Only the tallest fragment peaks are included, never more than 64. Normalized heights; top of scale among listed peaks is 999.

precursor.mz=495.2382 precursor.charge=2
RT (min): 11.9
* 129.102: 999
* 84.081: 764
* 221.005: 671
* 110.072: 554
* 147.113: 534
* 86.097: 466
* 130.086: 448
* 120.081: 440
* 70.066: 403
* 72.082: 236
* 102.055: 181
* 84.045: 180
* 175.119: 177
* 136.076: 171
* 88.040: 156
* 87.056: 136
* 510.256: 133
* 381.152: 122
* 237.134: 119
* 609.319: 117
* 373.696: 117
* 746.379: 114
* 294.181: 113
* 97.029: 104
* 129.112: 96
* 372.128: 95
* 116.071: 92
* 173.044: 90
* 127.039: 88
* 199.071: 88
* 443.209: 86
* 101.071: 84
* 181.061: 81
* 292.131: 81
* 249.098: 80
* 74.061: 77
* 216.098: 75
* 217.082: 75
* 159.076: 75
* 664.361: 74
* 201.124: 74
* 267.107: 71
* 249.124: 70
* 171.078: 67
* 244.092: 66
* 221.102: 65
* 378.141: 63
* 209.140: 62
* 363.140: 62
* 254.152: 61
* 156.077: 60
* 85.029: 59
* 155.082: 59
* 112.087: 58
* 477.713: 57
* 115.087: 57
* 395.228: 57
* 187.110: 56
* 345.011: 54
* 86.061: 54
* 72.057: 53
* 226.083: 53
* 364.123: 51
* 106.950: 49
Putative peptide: NEHVDTFK
Estimated confidence: high, 99%
Chemical formula: C43H64N12O15
Calculated mass: 988.4614 Da
Precursor mass error: +0.4 ppm
Cleavages seen: 6 of 7
Protein match: Phosphatidylinositol transfer protein, putative (PF3D7_1351000, Q8IDI9)
Species: Plasmodium falciparum
Observed mass: 988.462 Da
Fragment assignments: immonium V 72.08, immonium T 74.06, immonium E-18 84.05, immonium K-17 84.08, a(1) 87.06, immonium D 88.04, immonium E 102.06, immonium H 110.07, immonium F 120.08, y(1)-18 129.10, y(1)-17 130.09, y(1) 147.11, a(2) 216.10, b(2)-18 226.08, b(2) 244.09, y(2) 294.18, b(3)-18 363.14, b(3)-17 364.12, y(6)^2 373.70, b(3) 381.15, y(3) 395.23, y(4) 510.26, y(5) 609.32, y(6) 746.38

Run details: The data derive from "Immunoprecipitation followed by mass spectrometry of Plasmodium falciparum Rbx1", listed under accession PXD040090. The sample is from Plasmodium falciparum 3D7. The digesting enzyme was trypsin. The mass spectrometer used was Q Exactive HF, with HCD as the fragmentation method.